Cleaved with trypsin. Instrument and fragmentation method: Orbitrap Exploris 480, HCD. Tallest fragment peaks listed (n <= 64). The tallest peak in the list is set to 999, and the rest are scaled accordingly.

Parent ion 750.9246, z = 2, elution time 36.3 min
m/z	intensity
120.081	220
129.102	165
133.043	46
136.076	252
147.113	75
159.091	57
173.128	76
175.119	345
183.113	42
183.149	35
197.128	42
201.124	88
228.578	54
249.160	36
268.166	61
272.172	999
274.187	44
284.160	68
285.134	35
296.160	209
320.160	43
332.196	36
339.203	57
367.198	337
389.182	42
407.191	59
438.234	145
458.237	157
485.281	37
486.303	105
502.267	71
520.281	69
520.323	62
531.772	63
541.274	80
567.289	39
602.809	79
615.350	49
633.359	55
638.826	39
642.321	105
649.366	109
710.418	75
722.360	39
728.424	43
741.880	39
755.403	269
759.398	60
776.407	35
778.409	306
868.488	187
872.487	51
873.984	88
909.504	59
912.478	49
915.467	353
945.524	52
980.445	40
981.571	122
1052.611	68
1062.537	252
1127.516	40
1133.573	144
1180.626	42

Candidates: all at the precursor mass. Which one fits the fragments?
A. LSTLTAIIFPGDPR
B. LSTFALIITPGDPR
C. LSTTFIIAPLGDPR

(B)
The number of matched b and y ions is 4 for A, 11 for B and 3 for C.

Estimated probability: 0.99
Matched peaks:
  175.119 y1
  272.172 y2
  541.274 y5
  642.321 y6
  755.403 y7
  868.488 y8
  981.571 y9
  1052.611 y10
  201.124 b2
  520.281 b5
  633.359 b6
  183.113 b2-H2O
  284.160 b3-H2O
  502.267 b5-H2O
  615.350 b6-H2O
  173.128 a2
  320.160 int(TFA)
  332.196 int(FAL)
  407.191 int(STFA)
  120.081 imm. F